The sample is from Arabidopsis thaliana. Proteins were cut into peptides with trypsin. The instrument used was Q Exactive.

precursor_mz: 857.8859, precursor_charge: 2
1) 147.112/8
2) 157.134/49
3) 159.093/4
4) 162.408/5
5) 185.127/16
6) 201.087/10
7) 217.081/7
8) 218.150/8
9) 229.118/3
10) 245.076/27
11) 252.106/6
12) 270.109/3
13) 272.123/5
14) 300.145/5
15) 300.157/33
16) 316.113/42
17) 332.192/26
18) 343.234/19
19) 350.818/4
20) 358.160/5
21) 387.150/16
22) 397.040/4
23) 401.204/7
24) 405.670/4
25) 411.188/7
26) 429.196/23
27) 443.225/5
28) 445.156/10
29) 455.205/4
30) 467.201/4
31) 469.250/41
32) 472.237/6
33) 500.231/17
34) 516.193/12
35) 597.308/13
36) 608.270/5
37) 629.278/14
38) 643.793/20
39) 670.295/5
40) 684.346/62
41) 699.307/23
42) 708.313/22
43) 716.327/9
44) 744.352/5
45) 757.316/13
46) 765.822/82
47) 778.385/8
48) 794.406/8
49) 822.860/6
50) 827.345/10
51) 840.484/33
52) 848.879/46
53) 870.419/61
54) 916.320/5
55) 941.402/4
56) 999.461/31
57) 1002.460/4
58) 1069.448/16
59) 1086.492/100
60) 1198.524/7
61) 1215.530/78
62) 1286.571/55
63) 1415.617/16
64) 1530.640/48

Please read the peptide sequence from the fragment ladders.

Precursor: m/z 857.8859; charge: 2+; neutral mass: 1713.757 Da.

y-ion series, C-terminus onward, starting at 19.018 (water plus a proton):
y1 147.112: +128.094 = K
y2 218.150: +71.038 = A
y3 332.192: +114.042 = N
y4 469.250: +137.058 = H
y5 597.308: +128.058 = Q
y6 684.346: +87.038 = S
y7 870.419: +186.073 = W
y8 999.461: +129.042 = E
y9 1086.492: +87.031 = S
y10 1215.530: +129.038 = E
y11 1286.571: +71.041 = A
y12 1415.617: +129.046 = E
y13 1530.640: +115.023 = D
Interval from the last y ion to the full peptide (MH+): 184.12 = a gap consistent with A + L/I

b series, reading in from the N-terminus, initial value a proton (1.007):
b2 185.127: +184.120 = a gap consistent with A + L/I
b3 300.157: +115.030 = D
b4 429.196: +129.039 = E
b5 500.231: +71.035 = A
b6 629.278: +129.047 = E

Putting the steps together: <184.120>DEAESEWSQHNAK. This is not a full sequence.

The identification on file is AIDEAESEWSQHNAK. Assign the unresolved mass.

- AI: calculated 184.121, observed 184.120
Its calculated mass is 1713.759 Da, and the precursor gives 1713.757.

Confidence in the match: 99%
Peaks accounted for:
- y1, 147.112
- a2, 157.134
- Imm-W, 159.093
- b2, 185.127
- int EA, 201.087
- int ES, 217.081
- y2, 218.150
- int ID, 229.118
- int DE, 245.076
- int HN, 252.106
- b3, 300.157
- int DEA, 316.113
- y3, 332.192
- int IDE, 358.160
- a4, 401.204
- b4-H2O, 411.188
- b4, 429.196
- int DEAE, 445.156
- int SQHN, 467.201
- y4, 469.250
- a5, 472.237
- b5, 500.231
- y5, 597.308
- y10^2+, 608.270
- b6, 629.278
- y11^2+, 643.793
- y6, 684.346
- y12-H2O^2+, 699.307
- y12^2+, 708.313
- y13-NH3^2+, 757.316
- y13^2+, 765.822
- b8-H2O, 827.345
- p-H2O^2+, 848.879
- y7, 870.419
- y8, 999.461
- y9, 1086.492
- y10-NH3, 1198.524
- y10, 1215.530
- y11, 1286.571
- y12, 1415.617
- y13, 1530.640